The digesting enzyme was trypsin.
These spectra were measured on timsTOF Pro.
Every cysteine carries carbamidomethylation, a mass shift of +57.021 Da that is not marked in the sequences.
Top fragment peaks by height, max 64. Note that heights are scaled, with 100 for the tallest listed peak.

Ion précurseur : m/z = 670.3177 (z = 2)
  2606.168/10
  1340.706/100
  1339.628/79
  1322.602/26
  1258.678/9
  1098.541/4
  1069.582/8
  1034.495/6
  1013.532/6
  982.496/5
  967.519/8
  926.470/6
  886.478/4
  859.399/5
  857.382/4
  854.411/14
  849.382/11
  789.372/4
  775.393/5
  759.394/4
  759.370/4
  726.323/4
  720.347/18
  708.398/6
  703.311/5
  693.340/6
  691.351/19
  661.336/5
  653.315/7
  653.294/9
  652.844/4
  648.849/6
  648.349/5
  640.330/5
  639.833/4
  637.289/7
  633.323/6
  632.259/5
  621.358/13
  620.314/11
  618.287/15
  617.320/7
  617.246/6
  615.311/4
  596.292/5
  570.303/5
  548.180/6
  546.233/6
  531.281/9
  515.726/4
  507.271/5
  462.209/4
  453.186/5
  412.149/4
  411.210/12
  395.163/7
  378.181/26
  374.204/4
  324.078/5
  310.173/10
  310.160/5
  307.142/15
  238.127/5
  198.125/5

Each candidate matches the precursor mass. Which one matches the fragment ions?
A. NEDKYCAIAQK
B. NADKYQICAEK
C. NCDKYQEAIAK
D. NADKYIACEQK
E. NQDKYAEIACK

Best fit: E
Ion types: b and y; matched: 0 for A, 1 for B, 0 for C, 0 for D and 7 for E.

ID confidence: 0.99
Fragment ions:
mz,ion
307.142,y2
378.181,y3
620.314,y5
632.259,b5-NH3
691.351,y6
703.311,b6-NH3
849.382,b7
854.411,y7
982.496,y8
1339.628,precursor